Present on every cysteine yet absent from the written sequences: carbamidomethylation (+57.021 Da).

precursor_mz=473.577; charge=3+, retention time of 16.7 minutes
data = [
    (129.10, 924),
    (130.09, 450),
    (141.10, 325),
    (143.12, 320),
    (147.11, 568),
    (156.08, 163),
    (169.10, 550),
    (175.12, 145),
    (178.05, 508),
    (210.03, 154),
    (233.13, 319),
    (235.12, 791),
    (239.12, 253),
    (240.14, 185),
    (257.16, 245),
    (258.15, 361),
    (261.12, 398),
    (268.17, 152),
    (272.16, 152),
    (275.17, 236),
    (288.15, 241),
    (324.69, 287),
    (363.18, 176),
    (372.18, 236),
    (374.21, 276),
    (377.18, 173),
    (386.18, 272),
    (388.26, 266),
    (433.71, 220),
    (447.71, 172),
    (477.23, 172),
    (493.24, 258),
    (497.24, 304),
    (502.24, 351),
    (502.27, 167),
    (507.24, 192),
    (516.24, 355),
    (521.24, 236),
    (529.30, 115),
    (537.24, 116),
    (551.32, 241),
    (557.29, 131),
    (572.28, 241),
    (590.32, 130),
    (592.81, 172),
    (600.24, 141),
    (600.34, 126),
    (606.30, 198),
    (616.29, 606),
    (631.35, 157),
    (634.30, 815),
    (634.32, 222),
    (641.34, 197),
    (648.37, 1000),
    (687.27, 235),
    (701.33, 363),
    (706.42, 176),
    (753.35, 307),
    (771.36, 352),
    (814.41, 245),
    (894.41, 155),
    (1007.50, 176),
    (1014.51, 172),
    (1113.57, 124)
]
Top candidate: HPAVNDHPYLQK (99%)
Mods: none | Elemental formula: C64H95N19O18 | Explained intensity: 69% | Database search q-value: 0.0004 | Protein: Putative PQQ biosynthesis protein C (pqqC, Q1PYI1) | Neutral mass: 1417.709 Da
Annotation: 147.11 y1+ +K, 275.17 y2+ +Q, 388.26 y3+ +L, 551.32 y4+ +Y, 648.37 y5+ +P, 324.69 y5++, 1014.51 y8+ +NDH, 1113.57 y9+ +V, 557.29 y9++, 592.81 y10++ +A, 641.34 y11++ +P, 235.12 b2+ +HP, 634.30 b6+, 771.36 b7+ +H, 386.18 b7++, 516.24 b9++ +PY, 129.10 y1-H2O+, 130.09 y1-NH3+, 257.16 y2-H2O+, 258.15 y2-NH3+, 631.35 y5-NH3+, 288.15 b3-H2O+, 502.24 b5-NH3+, 616.29 b6-H2O+, 753.35 b7-H2O+, 377.18 b7-H2O++, 507.24 b9-H2O++, 606.30 a6+, 141.10 internal PA-CO, 169.10 internal PA, 233.13 internal PY-CO, 261.12 internal PY, 268.17 internal PAV, 374.21 internal PYL, 497.24 internal PAVND, 502.27 internal PYLQ

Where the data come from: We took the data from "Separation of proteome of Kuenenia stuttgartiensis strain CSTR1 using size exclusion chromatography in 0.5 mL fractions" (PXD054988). Sample species: Candidatus Kuenenia stuttgartensis. Sample conditions: run type: fraction series; strain: CSTR1; material: cell extract; extract: size exclusion fraction F18 (0.5 mL); fraction: F18. The peptides result from digestion with trypsin. Instrument: Orbitrap Fusion (fragmentation by HCD).